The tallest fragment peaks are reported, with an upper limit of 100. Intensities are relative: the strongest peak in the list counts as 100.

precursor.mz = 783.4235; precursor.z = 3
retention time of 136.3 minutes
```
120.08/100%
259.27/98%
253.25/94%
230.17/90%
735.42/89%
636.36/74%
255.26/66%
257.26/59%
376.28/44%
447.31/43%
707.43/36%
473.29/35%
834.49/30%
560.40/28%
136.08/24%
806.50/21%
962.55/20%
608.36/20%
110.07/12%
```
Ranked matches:
1. K(+229.16)DYVVAGFFSDGGSELAK(+229.16) (probable)
Mods: a TMT 6/10/11-plex tag on K1 and a TMT 6/10/11-plex tag on K18 | Monoisotopic mass: 2347.2466 Da | Explained intensity: 67% | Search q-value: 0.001 | Organism: Mytilus galloprovincialis | Neutral mass: 2347.249 Da
Fragment matches:
- 120.08: immonium F
- 136.08: immonium Y
- 230.17: cleaved tag
- 376.28: y1
- 447.31: y2
- 473.29: b2
- 560.40: y3
- 608.36: a3
- 636.36: b3
- 707.43: a4
- 735.42: b4
- 806.50: a5
- 834.49: b5
- 962.55: b7

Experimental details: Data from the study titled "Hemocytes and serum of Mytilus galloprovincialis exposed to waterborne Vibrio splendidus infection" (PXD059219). The sample is from Mytilus galloprovincialis. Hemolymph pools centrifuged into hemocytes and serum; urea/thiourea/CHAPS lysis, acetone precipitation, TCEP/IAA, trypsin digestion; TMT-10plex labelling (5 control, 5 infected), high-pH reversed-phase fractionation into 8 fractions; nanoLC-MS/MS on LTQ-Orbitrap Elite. Sample details: run type: fraction series; material: hemocytes; tmt mix: 5 control and 5 Vibrio splendidus infected pools; fraction: high pH fraction 5. Digestion protease: trypsin. Instrument = LTQ Orbitrap Elite.